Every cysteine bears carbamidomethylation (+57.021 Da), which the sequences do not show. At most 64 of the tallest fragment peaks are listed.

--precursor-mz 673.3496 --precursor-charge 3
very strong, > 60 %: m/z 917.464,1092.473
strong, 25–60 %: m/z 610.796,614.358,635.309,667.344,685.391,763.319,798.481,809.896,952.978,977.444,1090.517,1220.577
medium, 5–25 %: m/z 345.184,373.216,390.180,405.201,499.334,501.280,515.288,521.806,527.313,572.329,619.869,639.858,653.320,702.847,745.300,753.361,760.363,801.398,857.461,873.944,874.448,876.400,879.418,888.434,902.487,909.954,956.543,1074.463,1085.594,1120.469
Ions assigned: 405.201 y3 | 499.334 b5 | 610.796 y10(2+) | 614.358 b6 | 667.344 parent-H2O(3+) | 685.391 b7 | 702.847 y12(2+) | 745.300 y6-H2O | 760.363 y13(2+) | 763.319 y6 | 798.481 b8 | 801.398 y14-NH3(2+) | 809.896 y14(2+) | 873.944 y15(2+) | 874.448 y15(2+) iso1 | 876.400 y7 | 917.464 y16(2+) | 952.978 y17(2+) | 977.444 y8 | 1074.463 y9-H2O | 1092.473 y9 | 1220.577 y10
Match: LASKVDAIKDTLENDEEK
Confidence: very strong
Modified residues: none | Formula: C85H144N22O34 | Theoretical neutral mass: 2017.0215 Da | Error: +2.7 ppm | Matched intensity: 72% | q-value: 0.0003 | Neutral mass: 2017.027 Da

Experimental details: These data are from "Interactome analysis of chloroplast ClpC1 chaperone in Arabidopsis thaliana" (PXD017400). The sample comes from Arabidopsis thaliana. The sample: material: rosette leaf, StrepTactin affinity eluate. enzyme=trypsin. Instrument | Q Exactive.